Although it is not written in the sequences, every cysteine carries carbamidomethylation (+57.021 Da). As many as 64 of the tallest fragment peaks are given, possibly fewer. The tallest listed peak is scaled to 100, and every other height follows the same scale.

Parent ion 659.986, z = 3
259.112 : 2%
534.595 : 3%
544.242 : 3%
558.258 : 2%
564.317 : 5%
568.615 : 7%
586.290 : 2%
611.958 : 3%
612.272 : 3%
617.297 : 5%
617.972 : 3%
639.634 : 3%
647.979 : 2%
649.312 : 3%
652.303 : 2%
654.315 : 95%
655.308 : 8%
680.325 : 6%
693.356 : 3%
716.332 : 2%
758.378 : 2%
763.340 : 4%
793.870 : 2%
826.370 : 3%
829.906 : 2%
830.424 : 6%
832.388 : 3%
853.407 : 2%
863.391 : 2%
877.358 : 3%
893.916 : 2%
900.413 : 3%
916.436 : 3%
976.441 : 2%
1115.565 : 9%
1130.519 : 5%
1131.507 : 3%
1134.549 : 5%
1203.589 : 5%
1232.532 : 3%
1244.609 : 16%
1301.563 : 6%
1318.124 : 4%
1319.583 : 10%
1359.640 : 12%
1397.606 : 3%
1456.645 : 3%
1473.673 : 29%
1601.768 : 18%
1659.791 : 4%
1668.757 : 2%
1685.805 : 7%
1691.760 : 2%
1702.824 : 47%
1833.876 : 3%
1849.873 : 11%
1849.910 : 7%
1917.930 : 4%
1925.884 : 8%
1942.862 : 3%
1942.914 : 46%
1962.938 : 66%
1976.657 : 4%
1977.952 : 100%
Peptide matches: {"QFTKNDEERHEEFIR": "99%"}
Elemental formula: C85H128N26O29; Calculated monoisotopic mass: 1976.9341 Da; Intensity explained: 61%; Bond coverage: 10 of 14; Protein's organism: Chryseobacterium nematophagum; Order taken from the database: E8-R9, E12-R15
Matched peaks:
259.112 b2-NH3
534.595 y12+++
564.317 y4
654.315 p-NH3+++
680.325 y10++
693.356 y5
716.332 b6-H2O
763.340 b12-H2O++
830.424 y6
863.391 b7
893.916 b14-NH3++
916.436 y14-H2O++
1115.565 y8
1130.519 b9-H2O
1131.507 b9-NH3
1244.609 y9
1359.640 y10
1397.606 b11-NH3
1456.645 y11-NH3
1473.673 y11
1601.768 y12
1685.805 y13-NH3
1702.824 y13
1849.873 y14
1977.952 p

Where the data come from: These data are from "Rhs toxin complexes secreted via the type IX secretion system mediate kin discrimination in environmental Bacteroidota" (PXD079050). The biological material was derived from Chryseobacterium nematophagum. The sample: material: culture supernatant (secreted proteins); time: overnight culture; extract: TCA precipitation. Protein cleavage by trypsin. Instrument of acquisition: timsTOF HT.